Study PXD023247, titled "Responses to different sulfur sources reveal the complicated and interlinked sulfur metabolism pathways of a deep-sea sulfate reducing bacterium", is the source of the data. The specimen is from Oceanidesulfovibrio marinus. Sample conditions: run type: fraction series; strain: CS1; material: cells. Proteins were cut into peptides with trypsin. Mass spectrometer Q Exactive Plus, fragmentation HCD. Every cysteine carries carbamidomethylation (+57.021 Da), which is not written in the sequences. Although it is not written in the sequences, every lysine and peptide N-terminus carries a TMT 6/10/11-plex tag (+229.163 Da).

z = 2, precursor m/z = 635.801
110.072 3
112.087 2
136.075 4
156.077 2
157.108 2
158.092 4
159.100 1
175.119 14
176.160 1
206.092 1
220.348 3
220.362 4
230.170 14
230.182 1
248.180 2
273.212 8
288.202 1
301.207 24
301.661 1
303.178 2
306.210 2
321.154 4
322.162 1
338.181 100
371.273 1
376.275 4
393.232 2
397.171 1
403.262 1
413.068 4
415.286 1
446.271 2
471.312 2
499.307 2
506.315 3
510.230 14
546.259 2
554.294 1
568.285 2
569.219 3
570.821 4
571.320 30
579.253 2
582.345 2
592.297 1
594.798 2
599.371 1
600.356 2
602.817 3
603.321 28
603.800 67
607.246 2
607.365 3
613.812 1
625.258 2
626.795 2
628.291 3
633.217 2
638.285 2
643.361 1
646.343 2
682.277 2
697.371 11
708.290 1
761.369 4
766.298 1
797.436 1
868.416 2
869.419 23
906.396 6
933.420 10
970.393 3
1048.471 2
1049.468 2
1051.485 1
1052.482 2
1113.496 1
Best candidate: APTM[Oxidation]N[Deamidated]GDYR
ID confidence: 0.99
Molecular formula: C50[13C]4H84N13[15N]O19S
Calculated monoisotopic mass: 1269.5862 Da
Intensity explained: 69%
Backbone bonds with an ion: 6 of 8
Peak annotations: 175.119 is y(1)+ | 338.181 is y(2)+ | 510.230 is y(4)+ | 625.258 is y(5)+ | 970.393 is y(8)+ | 301.207 is b(1)+ | 499.307 is b(3)+ | 646.343 is b(4)+ | 761.369 is b(5)+ | 933.420 is b(7)+ | 157.108 is y(1)-H2O+ | 158.092 is y(1)-NH3+ | 321.154 is y(2)-NH3+ | 607.246 is y(5)-H2O+ | 708.290 is y(6)-CH4SO+ | 906.396 is y(8)-CH4SO+ | 582.345 is b(4)-CH4SO+ | 697.371 is b(5)-CH4SO+ | 869.419 is b(7)-CH4SO+ | 273.212 is a(1)+ | 471.312 is a(3)+ | 603.800 is p-CH4SO++ | 626.795 is p-H2O++ | 633.217 is internal PTM[Oxidation]N[Deamidated]GD | 112.087 is imm. R-NH3 | 136.075 is imm. Y | 230.170 is whole tag